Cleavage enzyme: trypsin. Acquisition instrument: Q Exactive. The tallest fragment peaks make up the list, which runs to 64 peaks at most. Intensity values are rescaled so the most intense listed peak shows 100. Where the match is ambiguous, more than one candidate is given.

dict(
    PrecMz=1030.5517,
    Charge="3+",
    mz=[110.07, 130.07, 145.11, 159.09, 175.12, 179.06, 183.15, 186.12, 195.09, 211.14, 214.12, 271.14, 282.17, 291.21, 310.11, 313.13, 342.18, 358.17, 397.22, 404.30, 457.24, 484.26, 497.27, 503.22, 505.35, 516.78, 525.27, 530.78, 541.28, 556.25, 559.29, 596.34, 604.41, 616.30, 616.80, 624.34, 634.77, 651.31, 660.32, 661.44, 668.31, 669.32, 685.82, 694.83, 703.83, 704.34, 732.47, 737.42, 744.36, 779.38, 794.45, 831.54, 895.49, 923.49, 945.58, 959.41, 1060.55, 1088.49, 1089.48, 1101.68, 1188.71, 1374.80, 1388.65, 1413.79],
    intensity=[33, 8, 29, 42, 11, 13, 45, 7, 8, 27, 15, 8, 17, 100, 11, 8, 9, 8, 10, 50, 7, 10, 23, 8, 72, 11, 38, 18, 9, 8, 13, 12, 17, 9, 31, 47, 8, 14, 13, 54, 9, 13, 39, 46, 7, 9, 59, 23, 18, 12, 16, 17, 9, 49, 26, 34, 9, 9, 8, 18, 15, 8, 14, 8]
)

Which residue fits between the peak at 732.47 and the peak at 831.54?
The observed gap, 99.07, agrees with the residue mass of valine (V), 99.07.

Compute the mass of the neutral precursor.
Take the m/z, subtract 1.00728, multiply what remains by 3, and you get 3088.633 Da.

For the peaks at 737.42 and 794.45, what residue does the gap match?
The gap is 57.03, which matches glycine (G), residue mass 57.02.

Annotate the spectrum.
y1 291.21
y2 404.30
y3 505.35
y4 604.41
y5 661.44
y6 732.47
y7 831.54
y8 945.58
y10 1101.68
y11 1188.71
y12 1374.80
b1 282.17
b3 525.27
b4 624.34
b5 737.42
b6 794.45
b7 923.49
b8 1060.55
b8^2+ 530.78
b9^2+ 559.29
b10^2+ 616.80
b11^2+ 660.32
b12^2+ 703.83
b11-H2O^2+ 651.31
b12-H2O 1388.65
b12-H2O^2+ 694.83
b13-H2O^2+ 744.36
a3 497.27
a4 596.34
a7 895.49
int PI-CO 183.15
int VN-CO 186.12
int HG 195.09
int PI 211.14
int VN 214.12
int GVN 271.14
int HGD 310.11
int NVAG 342.18
int SGVN 358.17
int PIW 397.22
int PIWS 484.26
int PIWSG 541.28
imm H 110.07
imm W 159.09
cleaved tag 145.11
b12^2+ isotope 704.34

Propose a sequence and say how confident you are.
- [iTRAQ4plex]-HGWVLGEHGDSSVPIWSGVNVAGVTLK[iTRAQ4plex] [0.99]

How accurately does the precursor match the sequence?
The theoretical value, m/z 1030.5519, yields a relative error of -0.2 ppm.